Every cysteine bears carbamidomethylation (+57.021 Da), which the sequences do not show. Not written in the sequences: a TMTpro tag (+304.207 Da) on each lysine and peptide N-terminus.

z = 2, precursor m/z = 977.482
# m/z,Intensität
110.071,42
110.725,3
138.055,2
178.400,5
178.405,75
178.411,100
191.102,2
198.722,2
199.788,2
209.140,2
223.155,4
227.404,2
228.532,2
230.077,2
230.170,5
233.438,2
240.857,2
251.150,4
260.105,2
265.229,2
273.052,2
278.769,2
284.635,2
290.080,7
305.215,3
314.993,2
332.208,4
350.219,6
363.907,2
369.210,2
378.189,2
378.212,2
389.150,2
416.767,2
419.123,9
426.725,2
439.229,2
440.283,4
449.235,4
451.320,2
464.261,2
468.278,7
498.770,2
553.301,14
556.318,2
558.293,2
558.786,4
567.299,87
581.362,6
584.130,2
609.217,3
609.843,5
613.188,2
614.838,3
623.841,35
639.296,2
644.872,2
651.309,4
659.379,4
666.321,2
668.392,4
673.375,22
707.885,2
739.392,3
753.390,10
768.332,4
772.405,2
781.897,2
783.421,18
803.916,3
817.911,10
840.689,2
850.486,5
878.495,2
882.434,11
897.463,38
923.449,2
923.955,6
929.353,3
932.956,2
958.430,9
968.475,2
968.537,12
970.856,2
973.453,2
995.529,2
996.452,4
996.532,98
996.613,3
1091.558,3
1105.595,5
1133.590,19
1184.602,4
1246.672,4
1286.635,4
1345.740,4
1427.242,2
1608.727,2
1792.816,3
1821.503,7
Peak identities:
* 191.102 = y2
* 609.217 = y5
* 958.430 = y8
* 468.278 = b1
* 581.362 = b2
* 668.392 = b3
* 783.421 = b4
* 897.463 = b5
* 996.532 = b6
* 1133.590 = b7
* 567.299 = b7++
* 1246.672 = b8
* 623.841 = b8++
* 1345.740 = b9
* 673.375 = b9++
* 753.390 = b10++
* 817.911 = b11++
* 882.434 = b12++
* 932.956 = b13++
* 558.293 = b7-H2O++
* 558.786 = b7-NH3++
* 614.838 = b8-H2O++
* 923.955 = b13-H2O++
* 440.283 = a1
* 968.537 = a6
* 1105.595 = a7
* 968.475 = precursor-H2O++
* 223.155 = internal-HL-CO
* 230.077 = internal-DN
* 251.150 = internal-HL
* 260.105 = internal-VC
* 290.080 = internal-CE
* 350.219 = internal-VHL
* 389.150 = internal-VCE
* 419.123 = internal-CEE
* 464.261 = internal-NVHL
* 110.071 = imm H
* 305.215 = tag ion
Interpretation: YLSDNVHLVCEETA (0.99)
Modified residues: only the fixed ones | Calculated monoisotopic mass: 1952.9474 Da | Source protein: Hsp90 co-chaperone Cdc37 (CDC37, Q16543) | Protein's organism: Homo sapiens | Observed mass: 1952.949 Da | Peptide ends: one end was not made by the enzyme

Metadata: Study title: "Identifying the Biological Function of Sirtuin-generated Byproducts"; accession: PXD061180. Origin (species): Homo sapiens. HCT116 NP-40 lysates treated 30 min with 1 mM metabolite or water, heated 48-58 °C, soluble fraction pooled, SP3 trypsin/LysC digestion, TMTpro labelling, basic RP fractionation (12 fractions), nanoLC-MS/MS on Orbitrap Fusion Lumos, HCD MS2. Experimental condition: strain: HCT116; material: cell lysate; extract: soluble fraction after 48-58 °C heat gradient; multiplexed treatments: water control, O-acetyl-ADP-ribose, ADP-ribose, nicotinamide, NAD, AMP (1 mM each). The digestion used trypsin. Instrument: Orbitrap Fusion Lumos; fragmentation: HCD.